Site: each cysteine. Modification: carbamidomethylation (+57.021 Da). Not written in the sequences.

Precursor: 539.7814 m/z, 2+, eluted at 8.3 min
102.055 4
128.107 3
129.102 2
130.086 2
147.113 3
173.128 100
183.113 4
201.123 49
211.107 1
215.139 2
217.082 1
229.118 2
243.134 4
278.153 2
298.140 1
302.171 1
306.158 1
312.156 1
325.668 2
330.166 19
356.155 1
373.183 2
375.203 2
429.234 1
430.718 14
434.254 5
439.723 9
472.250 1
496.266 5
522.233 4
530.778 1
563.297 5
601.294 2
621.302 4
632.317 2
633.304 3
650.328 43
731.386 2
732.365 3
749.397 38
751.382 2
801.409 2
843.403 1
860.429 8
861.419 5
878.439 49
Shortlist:
1. SLEVSERMK | 99%
PTMs: none | Monoisotopic mass: 1077.5488 Da | Mass error: -0.6 ppm | Share of listed intensity explained: 95% | Bonds covered: 8 of 8 | Protein match: cAMP-dependent protein kinase type II-alpha regulatory subunit (PRKAR2A, P13861) | Residues: 264-272 | Organism: Homo sapiens | Observed mass: 1077.548 Da
Fragment assignments:
102.055 4 Imm-E
128.107 3 unknown
129.102 2 y1-H2O
130.086 2 y1-NH3
147.113 3 y1
173.128 100 a2
183.113 4 b2-H2O
201.123 49 b2
211.107 1 int(EV-H2O)
215.139 2 int(LE-CO)
217.082 1 int(SE)
229.118 2 int(EV)
243.134 4 int(LE)
278.153 2 y2
298.140 1 unknown
302.171 1 a3
306.158 1 unknown
312.156 1 b3-H2O
325.668 2 y5++
330.166 19 b3
356.155 1 unknown
373.183 2 int(SER)
375.203 2 y6++
429.234 1 b4
430.718 14 y7-H2O++
434.254 5 y3
439.723 9 y7++
472.250 1 int(VSER)
496.266 5 y8++
522.233 4 unknown
530.778 1 parent-H2O++
563.297 5 y4
601.294 2 unknown
621.302 4 unknown
632.317 2 y5-H2O
633.304 3 y5-NH3
650.328 43 y5
731.386 2 y6-H2O
732.365 3 y6-NH3
749.397 38 y6
751.382 2 unknown
801.409 2 b7
843.403 1 unknown
860.429 8 y7-H2O
861.419 5 y7-NH3
878.439 49 y7

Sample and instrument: Sample source (organism): Homo sapiens. Experimental condition: method: Q Exactive, LC-MS/MS. Digest: trypsin. Fragmented by HCD.